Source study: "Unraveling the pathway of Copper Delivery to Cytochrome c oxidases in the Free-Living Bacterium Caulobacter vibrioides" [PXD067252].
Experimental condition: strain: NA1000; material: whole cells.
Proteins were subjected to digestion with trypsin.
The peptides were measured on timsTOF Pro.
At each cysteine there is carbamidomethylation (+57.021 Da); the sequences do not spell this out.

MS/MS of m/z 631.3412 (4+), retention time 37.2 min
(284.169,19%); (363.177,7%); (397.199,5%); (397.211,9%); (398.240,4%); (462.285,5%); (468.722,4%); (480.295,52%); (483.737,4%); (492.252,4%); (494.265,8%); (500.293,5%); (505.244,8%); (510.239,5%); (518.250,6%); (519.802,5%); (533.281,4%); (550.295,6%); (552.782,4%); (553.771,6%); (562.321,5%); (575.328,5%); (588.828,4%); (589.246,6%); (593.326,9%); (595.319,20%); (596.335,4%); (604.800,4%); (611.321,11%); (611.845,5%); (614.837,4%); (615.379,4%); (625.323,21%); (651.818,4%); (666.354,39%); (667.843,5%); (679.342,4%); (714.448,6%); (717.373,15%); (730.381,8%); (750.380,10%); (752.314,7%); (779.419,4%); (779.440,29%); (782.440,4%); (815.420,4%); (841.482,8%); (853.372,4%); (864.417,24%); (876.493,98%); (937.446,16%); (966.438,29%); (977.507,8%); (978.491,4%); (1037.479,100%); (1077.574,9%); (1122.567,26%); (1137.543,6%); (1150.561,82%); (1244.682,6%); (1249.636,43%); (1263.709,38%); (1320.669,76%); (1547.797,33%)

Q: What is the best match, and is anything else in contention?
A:
1. LTAYHEGGHAIVALNVPLADPVHK, probability 0.99

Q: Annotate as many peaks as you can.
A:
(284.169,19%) y2; (363.177,7%) ?; (397.199,5%) ?; (397.211,9%) int(PLAD); (398.240,4%) int(VALN); (462.285,5%) y4-H2O; (468.722,4%) ?; (480.295,52%) y4; (483.737,4%) ?; (492.252,4%) ?; (494.265,8%) ?; (500.293,5%) ?; (505.244,8%) ?; (510.239,5%) b10-H2O²⁺; (518.250,6%) ?; (519.802,5%) ?; (533.281,4%) ?; (550.295,6%) ?; (552.782,4%) ?; (553.771,6%) ?; (562.321,5%) ?; (575.328,5%) ?; (588.828,4%) ?; (589.246,6%) ?; (593.326,9%) y11-NH3²⁺; (595.319,20%) y5; (596.335,4%) ?; (604.800,4%) ?; (611.321,11%) ?; (611.845,5%) ?; (614.837,4%) ?; (615.379,4%) ?; (625.323,21%) b12²⁺; (651.818,4%) ?; (666.354,39%) y6; (667.843,5%) ?; (679.342,4%) ?; (714.448,6%) ?; (717.373,15%) b14²⁺; (730.381,8%) ?; (750.380,10%) ?; (752.314,7%) ?; (779.419,4%) ?; (779.440,29%) y7; (782.440,4%) ?; (815.420,4%) b16-NH3²⁺; (841.482,8%) ?; (853.372,4%) ?; (864.417,24%) ?; (876.493,98%) y8; (937.446,16%) ?; (966.438,29%) b9; (977.507,8%) ?; (978.491,4%) ?; (1037.479,100%) b10; (1077.574,9%) ?; (1122.567,26%) a11; (1137.543,6%) ?; (1150.561,82%) b11; (1244.682,6%) ?; (1249.636,43%) b12; (1263.709,38%) ?; (1320.669,76%) b13; (1547.797,33%) b15

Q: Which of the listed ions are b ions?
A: b9, b10, b11, b12, b13, b14 and b15.

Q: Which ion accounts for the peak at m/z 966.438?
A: m/z 966.438 is b9: the first 9 residues (LTAYHEGGH), charge 1+.

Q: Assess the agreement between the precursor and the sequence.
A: Referenced to the computed m/z of 631.3433, the error is -3.3 ppm.

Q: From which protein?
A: ATP-dependent zinc metalloprotease FtsH (ftsH, B8H444), residues 409 to 432.